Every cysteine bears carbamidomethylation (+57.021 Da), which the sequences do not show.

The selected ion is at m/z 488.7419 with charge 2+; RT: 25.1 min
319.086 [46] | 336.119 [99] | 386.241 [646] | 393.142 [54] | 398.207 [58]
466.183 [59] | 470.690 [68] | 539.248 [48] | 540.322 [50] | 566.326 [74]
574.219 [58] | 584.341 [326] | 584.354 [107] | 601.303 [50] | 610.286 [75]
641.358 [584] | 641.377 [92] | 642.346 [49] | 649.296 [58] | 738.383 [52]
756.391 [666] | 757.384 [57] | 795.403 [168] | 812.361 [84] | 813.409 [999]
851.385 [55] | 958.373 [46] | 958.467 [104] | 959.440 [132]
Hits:
  YGDGPTPAAK: near certain
Intensity explained: 77%; Backbone bonds with an ion: 5 of 9; Protein: Uncharacterized protein (A0A6M4B9T0); Residues: 75-84; Order not fixed by the main ion series: P5-T6, P7-K10
Interpreted peaks: 336.119 -> b_3 | 386.241 -> y_4 | 393.142 -> b_4 | 398.207 -> y_9-H2O^2+ | 566.326 -> y_6-H2O | 584.341 -> y_6 | 641.358 -> y_7 | 738.383 -> y_8-H2O | 756.391 -> y_8 | 795.403 -> y_9-H2O | 812.361 -> b_9-H2O | 813.409 -> y_9

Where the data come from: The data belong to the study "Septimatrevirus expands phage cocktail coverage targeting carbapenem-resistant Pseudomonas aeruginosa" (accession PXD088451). The proteins were cleaved with trypsin. Analysis was carried out on timsTOF HT.